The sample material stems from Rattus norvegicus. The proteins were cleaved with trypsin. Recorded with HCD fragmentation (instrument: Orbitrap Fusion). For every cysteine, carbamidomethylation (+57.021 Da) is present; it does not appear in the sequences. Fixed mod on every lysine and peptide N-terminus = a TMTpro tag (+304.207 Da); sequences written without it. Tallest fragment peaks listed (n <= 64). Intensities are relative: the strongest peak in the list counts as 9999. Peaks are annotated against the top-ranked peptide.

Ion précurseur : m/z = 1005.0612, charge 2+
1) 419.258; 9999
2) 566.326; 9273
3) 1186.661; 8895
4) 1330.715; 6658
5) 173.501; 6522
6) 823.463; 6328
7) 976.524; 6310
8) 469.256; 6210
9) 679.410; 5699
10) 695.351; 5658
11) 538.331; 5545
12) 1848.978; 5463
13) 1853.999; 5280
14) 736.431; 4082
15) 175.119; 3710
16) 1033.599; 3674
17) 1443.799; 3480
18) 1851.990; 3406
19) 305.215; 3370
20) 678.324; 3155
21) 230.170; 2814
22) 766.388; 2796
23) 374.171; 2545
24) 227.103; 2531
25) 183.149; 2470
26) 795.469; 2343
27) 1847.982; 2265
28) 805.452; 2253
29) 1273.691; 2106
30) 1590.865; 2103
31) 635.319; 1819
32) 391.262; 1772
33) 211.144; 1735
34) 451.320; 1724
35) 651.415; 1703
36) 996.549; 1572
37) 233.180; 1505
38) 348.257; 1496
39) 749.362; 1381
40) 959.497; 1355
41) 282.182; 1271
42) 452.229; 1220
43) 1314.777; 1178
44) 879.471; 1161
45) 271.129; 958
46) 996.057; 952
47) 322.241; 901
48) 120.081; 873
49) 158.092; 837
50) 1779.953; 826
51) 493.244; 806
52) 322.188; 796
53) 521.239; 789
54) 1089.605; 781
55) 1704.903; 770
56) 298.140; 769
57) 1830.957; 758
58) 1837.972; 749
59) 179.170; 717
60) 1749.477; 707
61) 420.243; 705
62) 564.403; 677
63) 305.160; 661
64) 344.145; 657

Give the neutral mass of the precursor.
Computed: 2008.108 Da. Method: (m/z − 1.00728) × 2.

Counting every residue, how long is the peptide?
It contains 15 residues.

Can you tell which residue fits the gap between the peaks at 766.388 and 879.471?
Here the gap is 113.083, a match for leucine or isoleucine (L/I) with its residue mass of 113.084.

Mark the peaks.
imm F (120.081) | y1-NH3 (158.092) | y1 (175.119) | int PL-CO (183.149) | int PL (211.144) | int PE (227.103) | int PLA (282.182) | int APE (298.140) | y2-NH3 (305.160) | cleaved tag (305.215) | y2 (322.188) | int PEF (374.171) | a1 (391.262) | b1 (419.258) | y3-NH3 (452.229) | y3 (469.256) | int PEFF (521.239) | a2 (538.331) | b2 (566.326) | a3 (651.415) | y5-NH3 (678.324) | b3 (679.410) | y5 (695.351) | b4 (736.431) | y6-NH3 (749.362) | y6 (766.388) | a5 (795.469) | b5-H2O (805.452) | b5 (823.463) | y7 (879.471) | y8-NH3 (959.497) | y8 (976.524) | prec-H2O 2+ (996.057) | prec-NH3 2+ (996.549) | b7 (1033.599) | y9 (1089.605) | y10 (1186.661) | y11 (1273.691) | b10 (1314.777) | y12 (1330.715) | y13 (1443.799) | y14 (1590.865)

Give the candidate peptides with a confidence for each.
NFLGSPLPLAPEFFR
Conf.: very high, 99%
Lower-ranked matches: none